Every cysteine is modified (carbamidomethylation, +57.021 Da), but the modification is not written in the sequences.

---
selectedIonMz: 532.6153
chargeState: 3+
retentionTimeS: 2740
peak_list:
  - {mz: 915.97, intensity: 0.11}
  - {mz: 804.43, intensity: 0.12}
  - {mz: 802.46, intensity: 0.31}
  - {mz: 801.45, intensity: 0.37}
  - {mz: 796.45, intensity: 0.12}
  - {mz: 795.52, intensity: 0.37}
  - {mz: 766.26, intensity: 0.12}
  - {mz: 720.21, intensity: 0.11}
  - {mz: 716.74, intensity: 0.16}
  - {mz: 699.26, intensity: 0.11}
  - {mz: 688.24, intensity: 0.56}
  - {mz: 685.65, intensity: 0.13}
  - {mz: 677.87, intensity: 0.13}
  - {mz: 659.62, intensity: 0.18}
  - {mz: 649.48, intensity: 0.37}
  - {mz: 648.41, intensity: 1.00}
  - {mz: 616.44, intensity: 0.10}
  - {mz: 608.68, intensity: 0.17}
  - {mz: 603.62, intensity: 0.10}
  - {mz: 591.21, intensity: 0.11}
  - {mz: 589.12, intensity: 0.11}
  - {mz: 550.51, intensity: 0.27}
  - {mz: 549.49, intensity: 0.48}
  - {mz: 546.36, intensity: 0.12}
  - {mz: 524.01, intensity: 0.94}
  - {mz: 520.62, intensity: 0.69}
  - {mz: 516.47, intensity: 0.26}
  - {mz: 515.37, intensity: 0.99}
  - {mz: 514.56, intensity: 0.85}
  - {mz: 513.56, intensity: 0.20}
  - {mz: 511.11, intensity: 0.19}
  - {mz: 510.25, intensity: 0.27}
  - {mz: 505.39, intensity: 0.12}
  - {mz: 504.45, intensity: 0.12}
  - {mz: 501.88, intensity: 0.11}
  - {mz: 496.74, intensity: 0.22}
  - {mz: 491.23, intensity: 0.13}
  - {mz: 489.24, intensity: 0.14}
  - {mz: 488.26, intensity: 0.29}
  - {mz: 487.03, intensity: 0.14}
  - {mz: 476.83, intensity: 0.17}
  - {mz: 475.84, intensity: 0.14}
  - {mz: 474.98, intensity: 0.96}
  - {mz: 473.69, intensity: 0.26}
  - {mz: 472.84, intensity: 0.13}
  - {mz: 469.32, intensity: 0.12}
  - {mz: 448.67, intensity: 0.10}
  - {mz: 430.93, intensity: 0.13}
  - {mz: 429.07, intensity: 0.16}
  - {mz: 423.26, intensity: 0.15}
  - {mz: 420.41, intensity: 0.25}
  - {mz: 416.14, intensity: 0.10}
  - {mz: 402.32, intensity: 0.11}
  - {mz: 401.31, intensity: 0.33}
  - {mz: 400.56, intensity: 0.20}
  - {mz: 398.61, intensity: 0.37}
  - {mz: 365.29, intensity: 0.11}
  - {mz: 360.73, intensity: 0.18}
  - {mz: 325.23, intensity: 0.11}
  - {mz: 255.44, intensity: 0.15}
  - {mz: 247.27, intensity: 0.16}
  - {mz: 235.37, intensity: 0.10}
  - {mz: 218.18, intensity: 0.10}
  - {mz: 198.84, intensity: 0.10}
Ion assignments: y6+ at 648.41, b9-H2O++ at 515.37, b8++ at 474.98, b6+ at 688.24, y5+ at 549.49, y7+ at 795.52, y6+ 13C at 649.48, y7++ at 398.61, b7+ at 801.45, b7++ at 401.31, y4+ at 420.41, y7+ 13C at 796.45, b10++ at 589.12, y2+ at 218.18
Proposed sequence: KQ(+0.98)DFPALFVETTAK
Estimated confidence: 90%
Modifications: deamidation on Q2
Theoretical neutral mass: 1594.8243 Da
Cleavages seen: 6 of 13
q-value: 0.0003
Order not shown by the fragments: K1-A6, A13-K14

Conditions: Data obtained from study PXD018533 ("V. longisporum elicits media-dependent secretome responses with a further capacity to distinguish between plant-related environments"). Source organism: Verticillium longisporum. Sample details: strain: Vl43; material: culture supernatant (exoproteome); medium: simulated xylem medium; time: 4 days in test medium after 4 days pre-culture. Digestion enzyme: trypsin. Data were collected with CID fragmentation on LTQ Orbitrap Velos. Expect fragment mass errors of up to 0.5 m/z.